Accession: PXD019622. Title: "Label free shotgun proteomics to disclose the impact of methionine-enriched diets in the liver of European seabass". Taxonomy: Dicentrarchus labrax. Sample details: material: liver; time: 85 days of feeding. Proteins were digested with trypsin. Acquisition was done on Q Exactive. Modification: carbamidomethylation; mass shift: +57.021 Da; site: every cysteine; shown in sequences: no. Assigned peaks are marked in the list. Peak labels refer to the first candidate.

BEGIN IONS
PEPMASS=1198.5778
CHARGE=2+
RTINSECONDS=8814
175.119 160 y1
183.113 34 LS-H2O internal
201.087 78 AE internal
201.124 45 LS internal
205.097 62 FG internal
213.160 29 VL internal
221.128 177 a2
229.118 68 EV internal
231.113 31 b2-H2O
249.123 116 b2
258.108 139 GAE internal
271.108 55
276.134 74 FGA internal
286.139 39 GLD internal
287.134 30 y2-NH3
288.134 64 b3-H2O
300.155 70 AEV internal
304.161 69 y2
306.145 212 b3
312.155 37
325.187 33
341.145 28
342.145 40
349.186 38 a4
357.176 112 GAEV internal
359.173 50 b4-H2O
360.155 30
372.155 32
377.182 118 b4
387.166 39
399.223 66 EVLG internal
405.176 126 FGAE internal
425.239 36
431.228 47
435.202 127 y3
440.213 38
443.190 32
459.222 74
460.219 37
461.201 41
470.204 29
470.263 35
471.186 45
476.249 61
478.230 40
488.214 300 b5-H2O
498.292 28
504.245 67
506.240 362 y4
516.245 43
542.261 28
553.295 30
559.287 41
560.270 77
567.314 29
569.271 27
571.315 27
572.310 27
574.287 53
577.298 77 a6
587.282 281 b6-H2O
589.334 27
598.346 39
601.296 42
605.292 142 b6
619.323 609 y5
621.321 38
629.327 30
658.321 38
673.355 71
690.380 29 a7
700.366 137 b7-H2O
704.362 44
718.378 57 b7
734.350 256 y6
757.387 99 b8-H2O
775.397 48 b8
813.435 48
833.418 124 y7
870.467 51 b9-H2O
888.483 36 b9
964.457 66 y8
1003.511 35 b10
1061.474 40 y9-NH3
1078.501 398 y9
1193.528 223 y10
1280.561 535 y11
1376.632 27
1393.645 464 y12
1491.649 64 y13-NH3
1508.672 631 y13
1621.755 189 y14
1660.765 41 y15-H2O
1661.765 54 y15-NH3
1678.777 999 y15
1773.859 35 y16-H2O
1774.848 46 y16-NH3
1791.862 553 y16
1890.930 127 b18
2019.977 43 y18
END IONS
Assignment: TFGAEVLGLDLSDNMVDIAMER
Confidence: confident, 99%
Modifications: none
Chemical formula: C102H166N26O36S2
Mass error: +0.5 ppm
Bonds covered: 19 of 21
From protein: phosphoethanolamine N-methyltransferase (pmt, A0A8C4GPJ6)
Stretches of unproven order: T1-F2, E5-V6